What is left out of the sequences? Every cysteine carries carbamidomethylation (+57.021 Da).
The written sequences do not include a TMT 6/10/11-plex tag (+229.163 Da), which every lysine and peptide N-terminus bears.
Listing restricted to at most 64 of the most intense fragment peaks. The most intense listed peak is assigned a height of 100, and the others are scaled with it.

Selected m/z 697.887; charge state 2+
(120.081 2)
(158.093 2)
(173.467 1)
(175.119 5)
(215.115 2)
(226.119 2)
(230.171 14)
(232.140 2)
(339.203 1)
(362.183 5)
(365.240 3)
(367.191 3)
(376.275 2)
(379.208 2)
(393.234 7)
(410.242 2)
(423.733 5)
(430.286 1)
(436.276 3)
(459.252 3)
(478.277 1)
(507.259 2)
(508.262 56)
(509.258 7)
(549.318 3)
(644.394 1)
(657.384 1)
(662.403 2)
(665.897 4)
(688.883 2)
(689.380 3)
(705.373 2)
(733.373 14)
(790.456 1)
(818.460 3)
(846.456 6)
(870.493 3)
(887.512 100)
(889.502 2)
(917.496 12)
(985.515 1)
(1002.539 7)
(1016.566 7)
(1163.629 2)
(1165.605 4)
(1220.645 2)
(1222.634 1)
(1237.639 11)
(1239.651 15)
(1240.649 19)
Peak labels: [(175.119, "y(1) +R"), (232.140, "y(2) +G"), (379.208, "y(3) +F"), (478.277, "y(4) +V"), (549.318, "y(5) +A"), (662.403, "y(6) +I"), (790.456, "y(7) +Q"), (887.512, "y(8) +P"), (1002.539, "y(9) +D"), (393.234, "b(1) +Y"), (508.262, "b(2) +D"), (733.373, "b(4) +PQ"), (846.456, "b(5) +I"), (917.496, "b(6) +A"), (1016.566, "b(7) +V"), (1163.629, "b(8) +F"), (1220.645, "b(9) +G"), (158.093, "y(1)-NH3"), (215.115, "y(2)-NH3"), (362.183, "y(3)-NH3"), (870.493, "y(8)-NH3"), (985.515, "y(9)-NH3"), (365.240, "a(1)"), (705.373, "a(4)"), (818.460, "a(5)"), (889.502, "a(6)"), (688.883, "precursor-H2O^2+"), (689.380, "precursor-NH3^2+"), (226.119, "internal PQ"), (339.203, "internal PQI"), (410.242, "internal PQIA"), (120.081, "immonium F"), (230.171, "intact tag")]
Match: YDPQIAVFGR
Confidence in the match: 99%
Not ruled out: none
Formula: C62[13C]4H100N15[15N]O17 | Matched intensity: 77% | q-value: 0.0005 | Species: Chlamydomonas reinhardtii | Observed mass: 1393.759 Da | Residues the ladder does not order: none

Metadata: Material from Chlamydomonas reinhardtii was analysed. Enzyme used for proteolysis: trypsin. Mass spectrometer Orbitrap Fusion, fragmentation HCD.